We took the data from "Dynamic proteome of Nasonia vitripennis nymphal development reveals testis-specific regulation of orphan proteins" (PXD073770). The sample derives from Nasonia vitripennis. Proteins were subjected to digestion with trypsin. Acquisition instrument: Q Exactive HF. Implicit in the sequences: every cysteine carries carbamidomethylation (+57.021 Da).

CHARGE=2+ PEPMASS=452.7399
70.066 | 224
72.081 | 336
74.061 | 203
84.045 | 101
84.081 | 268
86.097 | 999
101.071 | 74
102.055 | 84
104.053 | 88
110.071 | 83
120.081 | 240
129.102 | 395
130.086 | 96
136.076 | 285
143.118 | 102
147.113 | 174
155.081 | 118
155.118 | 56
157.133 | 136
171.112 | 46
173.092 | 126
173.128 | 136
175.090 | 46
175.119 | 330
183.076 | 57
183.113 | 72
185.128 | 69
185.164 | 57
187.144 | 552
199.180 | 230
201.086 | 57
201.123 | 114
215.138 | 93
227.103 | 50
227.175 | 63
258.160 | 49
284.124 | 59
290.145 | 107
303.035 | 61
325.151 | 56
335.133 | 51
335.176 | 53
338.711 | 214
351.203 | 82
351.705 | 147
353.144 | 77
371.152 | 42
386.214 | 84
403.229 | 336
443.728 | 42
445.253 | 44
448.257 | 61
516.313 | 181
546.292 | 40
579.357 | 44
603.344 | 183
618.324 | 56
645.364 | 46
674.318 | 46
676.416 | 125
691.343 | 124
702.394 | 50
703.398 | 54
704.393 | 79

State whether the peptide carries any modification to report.
Nope.

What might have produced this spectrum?
EATSILDR
Confidence: 0.99
Not ruled out: none in contention

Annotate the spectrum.
175.12 y1, 290.15 y2, 403.23 y3, 516.31 y4, 603.34 y5, 704.39 y6, 201.09 b2, 183.08 b2-H2O, 284.12 b3-H2O, 371.15 b4-H2O, 102.06 a1, 173.09 a2, 74.06 imm. T, 84.05 imm. E-H2O, 86.10 imm. L/I

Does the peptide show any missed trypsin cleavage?
None present.

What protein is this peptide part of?
Putative hydroxypyruvate isomerase (100117959, A0A7M7G975), residues 16 to 23.

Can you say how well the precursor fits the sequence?
m/z (calc) = 452.7404; error = -1.0 ppm.